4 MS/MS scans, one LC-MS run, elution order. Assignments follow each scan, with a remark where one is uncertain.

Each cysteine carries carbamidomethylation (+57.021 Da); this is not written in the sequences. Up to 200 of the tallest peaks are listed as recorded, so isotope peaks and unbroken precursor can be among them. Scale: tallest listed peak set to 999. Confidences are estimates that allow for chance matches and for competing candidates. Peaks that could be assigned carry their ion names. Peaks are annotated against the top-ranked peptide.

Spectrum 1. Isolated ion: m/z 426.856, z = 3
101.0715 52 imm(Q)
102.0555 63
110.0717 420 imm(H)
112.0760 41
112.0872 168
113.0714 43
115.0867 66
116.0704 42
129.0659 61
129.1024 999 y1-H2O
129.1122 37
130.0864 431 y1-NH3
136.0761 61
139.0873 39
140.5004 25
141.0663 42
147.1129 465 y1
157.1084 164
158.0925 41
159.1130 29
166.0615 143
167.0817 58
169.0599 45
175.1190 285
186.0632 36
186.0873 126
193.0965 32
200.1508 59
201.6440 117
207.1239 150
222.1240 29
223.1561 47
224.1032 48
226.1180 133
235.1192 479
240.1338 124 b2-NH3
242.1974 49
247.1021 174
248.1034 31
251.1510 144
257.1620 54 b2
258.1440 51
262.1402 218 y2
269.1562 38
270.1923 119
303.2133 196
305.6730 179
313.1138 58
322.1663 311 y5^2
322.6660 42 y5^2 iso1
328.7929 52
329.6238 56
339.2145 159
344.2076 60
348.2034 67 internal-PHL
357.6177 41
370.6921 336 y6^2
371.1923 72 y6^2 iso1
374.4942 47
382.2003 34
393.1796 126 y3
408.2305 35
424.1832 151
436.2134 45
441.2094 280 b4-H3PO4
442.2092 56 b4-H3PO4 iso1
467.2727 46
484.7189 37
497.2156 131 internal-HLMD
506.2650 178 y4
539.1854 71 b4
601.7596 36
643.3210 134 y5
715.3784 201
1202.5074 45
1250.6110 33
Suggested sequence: KQS[+79.9663]DPHLMDK (firm)
Modified residues: phosphorylation on S3; Calculated monoisotopic mass: 1277.5475 Da; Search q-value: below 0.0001; Protein's organism: Homo sapiens; Precursor neutral mass: 1277.546 Da; Order taken from the database: K1-Q2, S3-D4

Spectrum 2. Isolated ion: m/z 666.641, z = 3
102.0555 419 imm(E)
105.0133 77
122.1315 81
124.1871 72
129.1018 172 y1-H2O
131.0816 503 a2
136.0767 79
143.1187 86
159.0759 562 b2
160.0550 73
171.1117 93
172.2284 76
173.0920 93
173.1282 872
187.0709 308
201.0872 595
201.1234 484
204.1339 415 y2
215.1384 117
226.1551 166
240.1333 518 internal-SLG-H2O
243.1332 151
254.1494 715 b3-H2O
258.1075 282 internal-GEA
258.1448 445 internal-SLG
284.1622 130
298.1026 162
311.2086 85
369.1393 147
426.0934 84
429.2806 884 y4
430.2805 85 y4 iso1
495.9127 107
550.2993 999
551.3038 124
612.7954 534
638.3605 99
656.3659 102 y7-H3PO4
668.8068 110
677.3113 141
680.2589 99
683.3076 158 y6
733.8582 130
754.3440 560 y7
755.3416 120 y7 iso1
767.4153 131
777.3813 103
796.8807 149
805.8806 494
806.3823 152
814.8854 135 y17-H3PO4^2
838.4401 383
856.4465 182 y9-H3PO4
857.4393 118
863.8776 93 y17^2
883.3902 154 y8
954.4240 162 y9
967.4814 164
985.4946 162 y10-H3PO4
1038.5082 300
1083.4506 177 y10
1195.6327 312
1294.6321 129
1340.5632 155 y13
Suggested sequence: ASLGSLEGEAEAEASS[+79.9663]PKGK (good); ASLGSLEGEAEAEAS[+79.9663]SPKGK (speculative)
Modified residues: phosphorylation on S16; Calculated monoisotopic mass: 1996.8990 Da; Protein's organism: Homo sapiens; Precursor neutral mass: 1996.901 Da; Order taken from the database: A1-S2, G4-E7, G8-A10, S15-S16, P17-K18, G19-K20

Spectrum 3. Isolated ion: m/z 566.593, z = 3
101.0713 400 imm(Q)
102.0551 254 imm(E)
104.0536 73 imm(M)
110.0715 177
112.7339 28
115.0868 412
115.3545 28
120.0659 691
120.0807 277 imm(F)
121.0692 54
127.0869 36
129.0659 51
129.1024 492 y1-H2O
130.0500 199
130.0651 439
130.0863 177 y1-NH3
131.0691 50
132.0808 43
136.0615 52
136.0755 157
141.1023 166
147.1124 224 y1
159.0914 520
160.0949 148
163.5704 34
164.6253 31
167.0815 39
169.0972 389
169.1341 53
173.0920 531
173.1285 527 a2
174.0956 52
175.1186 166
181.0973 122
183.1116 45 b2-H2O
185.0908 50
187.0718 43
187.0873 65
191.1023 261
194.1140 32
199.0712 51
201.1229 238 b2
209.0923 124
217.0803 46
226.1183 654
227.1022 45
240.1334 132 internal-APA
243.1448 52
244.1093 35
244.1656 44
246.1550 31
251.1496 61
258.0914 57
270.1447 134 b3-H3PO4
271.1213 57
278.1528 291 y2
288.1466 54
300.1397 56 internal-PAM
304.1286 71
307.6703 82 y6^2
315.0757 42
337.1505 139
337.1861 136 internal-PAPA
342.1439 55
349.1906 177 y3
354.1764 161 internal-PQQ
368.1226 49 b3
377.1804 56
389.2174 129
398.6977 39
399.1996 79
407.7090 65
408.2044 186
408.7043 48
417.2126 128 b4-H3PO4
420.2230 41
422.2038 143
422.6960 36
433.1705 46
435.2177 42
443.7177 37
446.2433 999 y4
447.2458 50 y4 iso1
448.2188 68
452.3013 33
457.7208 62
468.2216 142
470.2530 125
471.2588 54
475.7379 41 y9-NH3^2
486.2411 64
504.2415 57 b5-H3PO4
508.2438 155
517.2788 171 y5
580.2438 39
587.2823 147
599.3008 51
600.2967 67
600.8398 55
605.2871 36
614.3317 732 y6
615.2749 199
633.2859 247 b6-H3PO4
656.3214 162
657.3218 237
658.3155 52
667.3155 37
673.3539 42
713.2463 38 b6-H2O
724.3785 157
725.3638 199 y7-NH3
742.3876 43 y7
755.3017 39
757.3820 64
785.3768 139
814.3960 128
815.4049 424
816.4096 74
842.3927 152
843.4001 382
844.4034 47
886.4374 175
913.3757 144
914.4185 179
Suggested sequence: SLS[+79.9663]FSEPQQPAPAMK (tentative); SLSFS[+79.9663]EPQQPAPAMK (speculative); S[+79.9663]LSFSEPQQPAPAMK (speculative)
Protein's organism: Homo sapiens; Precursor neutral mass: 1696.757 Da

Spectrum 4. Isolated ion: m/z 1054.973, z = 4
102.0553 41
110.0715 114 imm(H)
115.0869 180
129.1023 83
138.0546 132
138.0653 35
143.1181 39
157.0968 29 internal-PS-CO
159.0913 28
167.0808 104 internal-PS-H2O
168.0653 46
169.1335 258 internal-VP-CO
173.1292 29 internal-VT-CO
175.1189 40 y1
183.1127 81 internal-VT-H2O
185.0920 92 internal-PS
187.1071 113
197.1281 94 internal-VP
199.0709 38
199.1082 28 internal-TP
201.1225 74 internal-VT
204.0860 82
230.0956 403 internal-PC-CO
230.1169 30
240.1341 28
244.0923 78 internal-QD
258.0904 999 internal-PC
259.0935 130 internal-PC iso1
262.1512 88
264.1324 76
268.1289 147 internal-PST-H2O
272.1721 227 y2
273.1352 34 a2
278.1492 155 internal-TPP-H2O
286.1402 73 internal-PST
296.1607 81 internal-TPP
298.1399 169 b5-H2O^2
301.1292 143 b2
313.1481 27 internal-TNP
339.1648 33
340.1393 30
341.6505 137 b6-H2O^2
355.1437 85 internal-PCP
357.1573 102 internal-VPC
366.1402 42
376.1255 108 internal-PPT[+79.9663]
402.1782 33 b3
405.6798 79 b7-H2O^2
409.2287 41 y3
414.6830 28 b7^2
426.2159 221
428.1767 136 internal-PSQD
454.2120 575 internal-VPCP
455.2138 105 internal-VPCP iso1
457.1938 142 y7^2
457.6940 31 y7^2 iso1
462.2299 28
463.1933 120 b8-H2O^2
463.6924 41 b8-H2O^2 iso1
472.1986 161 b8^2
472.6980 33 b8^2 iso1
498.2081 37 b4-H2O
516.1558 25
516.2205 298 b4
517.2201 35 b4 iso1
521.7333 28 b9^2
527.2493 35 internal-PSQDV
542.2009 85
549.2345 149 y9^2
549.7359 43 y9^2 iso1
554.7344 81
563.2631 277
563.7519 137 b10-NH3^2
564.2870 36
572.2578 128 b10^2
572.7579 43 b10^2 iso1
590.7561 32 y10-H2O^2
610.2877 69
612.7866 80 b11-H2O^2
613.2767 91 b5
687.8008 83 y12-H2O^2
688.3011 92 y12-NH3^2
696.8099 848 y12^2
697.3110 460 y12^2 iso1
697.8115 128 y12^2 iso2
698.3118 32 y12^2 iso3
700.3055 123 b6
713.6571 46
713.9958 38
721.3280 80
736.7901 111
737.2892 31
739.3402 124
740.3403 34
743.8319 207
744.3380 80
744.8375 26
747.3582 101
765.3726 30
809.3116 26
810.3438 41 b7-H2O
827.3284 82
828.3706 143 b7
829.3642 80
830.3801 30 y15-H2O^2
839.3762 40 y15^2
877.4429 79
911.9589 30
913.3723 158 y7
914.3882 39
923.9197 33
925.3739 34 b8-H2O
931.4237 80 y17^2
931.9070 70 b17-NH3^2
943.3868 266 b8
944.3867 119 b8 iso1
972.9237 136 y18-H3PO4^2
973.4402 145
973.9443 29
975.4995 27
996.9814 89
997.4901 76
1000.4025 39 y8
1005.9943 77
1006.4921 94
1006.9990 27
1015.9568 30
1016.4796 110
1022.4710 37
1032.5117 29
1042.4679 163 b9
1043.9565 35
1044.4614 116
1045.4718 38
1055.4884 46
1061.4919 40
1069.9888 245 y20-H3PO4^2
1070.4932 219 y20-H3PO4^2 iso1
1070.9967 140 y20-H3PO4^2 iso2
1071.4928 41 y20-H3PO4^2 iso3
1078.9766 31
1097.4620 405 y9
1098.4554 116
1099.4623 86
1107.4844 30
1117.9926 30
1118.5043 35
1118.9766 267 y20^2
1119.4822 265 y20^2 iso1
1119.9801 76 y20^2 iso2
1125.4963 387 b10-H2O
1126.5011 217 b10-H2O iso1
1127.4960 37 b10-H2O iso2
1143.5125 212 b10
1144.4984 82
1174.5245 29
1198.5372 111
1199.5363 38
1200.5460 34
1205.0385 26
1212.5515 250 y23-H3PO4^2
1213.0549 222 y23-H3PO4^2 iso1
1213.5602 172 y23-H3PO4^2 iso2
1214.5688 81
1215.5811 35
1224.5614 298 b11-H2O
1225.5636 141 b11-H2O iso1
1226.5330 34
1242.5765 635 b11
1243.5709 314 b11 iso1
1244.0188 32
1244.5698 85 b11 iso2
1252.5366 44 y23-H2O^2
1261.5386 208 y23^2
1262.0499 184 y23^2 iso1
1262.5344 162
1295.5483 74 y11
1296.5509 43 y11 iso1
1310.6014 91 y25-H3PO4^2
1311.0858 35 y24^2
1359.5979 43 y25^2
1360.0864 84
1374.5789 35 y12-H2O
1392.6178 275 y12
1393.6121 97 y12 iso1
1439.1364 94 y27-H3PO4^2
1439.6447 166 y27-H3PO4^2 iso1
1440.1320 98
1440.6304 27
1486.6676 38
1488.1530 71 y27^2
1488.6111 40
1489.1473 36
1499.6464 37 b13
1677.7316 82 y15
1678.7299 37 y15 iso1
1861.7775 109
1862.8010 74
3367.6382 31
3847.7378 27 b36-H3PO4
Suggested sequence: HYTNPSQDVTVPCPVPSTPPT[+79.9663]PSPSTPPTPSPSCCHPR (good); HYTNPSQDVTVPCPVPSTPPTPS[+79.9663]PSTPPTPSPSCCHPR (speculative)
Modified residues: phosphorylation on T21; Calculated monoisotopic mass: 4215.8490 Da; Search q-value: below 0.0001; Protein's organism: Homo sapiens; Precursor neutral mass: 4215.863 Da; Order taken from the database: H1-Y2, P12-C13, P16-T18, P19-T21, P22-S23, P24-T26, P28-T29, P32-C35

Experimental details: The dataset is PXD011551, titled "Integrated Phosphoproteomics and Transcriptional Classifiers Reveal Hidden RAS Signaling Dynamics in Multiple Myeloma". Biological source: Homo sapiens. The sample: health: multiple myeloma; strain: AMO-1; extract: phosphopeptide enrichment (Fe3+-IMAC). The digesting enzyme was trypsin. Measured on Q Exactive Plus (HCD).